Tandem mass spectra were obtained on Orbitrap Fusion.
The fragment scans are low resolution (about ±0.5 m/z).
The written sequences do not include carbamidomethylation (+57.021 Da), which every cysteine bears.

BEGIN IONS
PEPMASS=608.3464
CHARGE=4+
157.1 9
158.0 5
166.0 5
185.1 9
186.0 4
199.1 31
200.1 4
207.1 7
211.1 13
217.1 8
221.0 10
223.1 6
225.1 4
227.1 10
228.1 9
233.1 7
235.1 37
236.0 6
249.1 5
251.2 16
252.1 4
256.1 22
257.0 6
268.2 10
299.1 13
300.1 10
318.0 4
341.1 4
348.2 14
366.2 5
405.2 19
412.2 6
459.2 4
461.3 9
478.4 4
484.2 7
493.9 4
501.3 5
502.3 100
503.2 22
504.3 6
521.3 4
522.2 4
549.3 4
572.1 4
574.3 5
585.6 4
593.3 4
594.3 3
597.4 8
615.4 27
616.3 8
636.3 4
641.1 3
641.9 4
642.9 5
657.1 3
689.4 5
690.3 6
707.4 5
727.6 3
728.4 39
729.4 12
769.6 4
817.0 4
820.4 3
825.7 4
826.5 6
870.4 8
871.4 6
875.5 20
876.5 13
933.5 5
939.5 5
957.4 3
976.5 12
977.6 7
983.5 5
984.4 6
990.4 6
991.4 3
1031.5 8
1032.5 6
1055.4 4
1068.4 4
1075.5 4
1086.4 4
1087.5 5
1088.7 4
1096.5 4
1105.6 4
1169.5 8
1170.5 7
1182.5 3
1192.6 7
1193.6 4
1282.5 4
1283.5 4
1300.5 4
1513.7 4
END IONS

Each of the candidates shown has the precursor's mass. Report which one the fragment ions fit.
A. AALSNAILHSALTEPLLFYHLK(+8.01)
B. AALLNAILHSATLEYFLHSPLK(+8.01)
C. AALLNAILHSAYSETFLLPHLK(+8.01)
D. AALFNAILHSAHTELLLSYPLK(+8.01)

Best fit: C
Matches among the b and y ions: 6 for A, 13 for B, 18 for C and 8 for D.

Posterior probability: 99%
Marked peaks: {"b4²⁺": 185.1, "y2-NH3": 251.2, "b3": 256.1, "y2": 268.2, "y3": 405.2, "b9²⁺": 459.2, "y4-H2O": 484.2, "y4": 502.3, "y4 isotope": 503.2, "y5": 615.4, "y5 isotope": 616.3, "y6": 728.4, "y6 isotope": 729.4, "y7": 875.5, "y7 isotope": 876.5, "y8 or a10": 976.5, "b11": 1075.5, "y9": 1105.6, "y10": 1192.6, "y10 isotope": 1193.6}